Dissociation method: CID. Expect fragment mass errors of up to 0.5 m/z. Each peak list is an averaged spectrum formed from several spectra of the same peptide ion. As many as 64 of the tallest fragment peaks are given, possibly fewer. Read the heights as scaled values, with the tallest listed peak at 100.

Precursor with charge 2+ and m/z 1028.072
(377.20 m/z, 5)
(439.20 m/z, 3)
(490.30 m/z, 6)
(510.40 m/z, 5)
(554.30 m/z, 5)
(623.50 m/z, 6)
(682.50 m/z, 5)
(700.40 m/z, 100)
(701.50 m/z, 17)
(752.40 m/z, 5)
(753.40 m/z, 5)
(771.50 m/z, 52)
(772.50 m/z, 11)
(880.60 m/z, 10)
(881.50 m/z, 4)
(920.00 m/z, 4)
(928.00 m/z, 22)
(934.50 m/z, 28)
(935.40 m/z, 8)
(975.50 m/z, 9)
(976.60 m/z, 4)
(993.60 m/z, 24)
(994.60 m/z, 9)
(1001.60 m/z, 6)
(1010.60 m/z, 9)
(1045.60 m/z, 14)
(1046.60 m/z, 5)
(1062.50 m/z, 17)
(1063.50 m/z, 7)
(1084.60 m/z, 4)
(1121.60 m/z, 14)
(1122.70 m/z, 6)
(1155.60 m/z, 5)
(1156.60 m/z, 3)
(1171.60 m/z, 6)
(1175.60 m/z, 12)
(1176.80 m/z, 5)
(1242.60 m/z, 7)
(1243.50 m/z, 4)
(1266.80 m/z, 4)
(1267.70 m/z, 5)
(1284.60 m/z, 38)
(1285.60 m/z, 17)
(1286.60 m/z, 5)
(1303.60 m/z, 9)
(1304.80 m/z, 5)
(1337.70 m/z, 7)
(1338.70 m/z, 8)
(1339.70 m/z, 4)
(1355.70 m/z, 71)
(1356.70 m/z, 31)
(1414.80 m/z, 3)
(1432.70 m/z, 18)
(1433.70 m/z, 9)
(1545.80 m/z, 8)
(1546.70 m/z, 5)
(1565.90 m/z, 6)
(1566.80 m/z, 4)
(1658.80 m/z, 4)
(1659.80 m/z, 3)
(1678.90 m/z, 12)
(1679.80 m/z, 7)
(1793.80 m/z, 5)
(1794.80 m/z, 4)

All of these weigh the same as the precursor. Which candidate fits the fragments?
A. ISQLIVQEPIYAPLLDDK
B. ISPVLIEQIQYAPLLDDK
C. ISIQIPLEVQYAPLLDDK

Choice B, ISPVLIEQIQYAPLLDDK. b and y ions matched: 13 for A, 23 for B and 14 for C.

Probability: 0.99
Ion assignments: 377.20 y3, 490.30 y4, 510.40 b5, 623.50 b6, 700.40 y6, 701.50 y6 13C, 752.40 b7, 771.50 y7, 772.50 y7 13C, 880.60 b8, 881.50 b8 13C, 928.00 y16++, 934.50 y8, 935.40 y8 13C, 975.50 b9-H2O, 993.60 b9, 994.60 b9 13C, 1062.50 y9, 1063.50 y9 13C, 1121.60 b10, 1122.70 b10 13C, 1175.60 y10, 1266.80 b11-H2O, 1267.70 b11-NH3, 1284.60 b11, 1303.60 y11, 1337.70 b12-H2O, 1338.70 b12-NH3, 1339.70 b12-NH3 13C, 1355.70 b12, 1356.70 b12 13C, 1414.80 y12-H2O, 1432.70 y12, 1433.70 y12 13C, 1545.80 y13, 1546.70 y13 13C, 1565.90 b14, 1566.80 b14 13C, 1658.80 y14, 1659.80 y14 13C, 1678.90 b15, 1679.80 b15 13C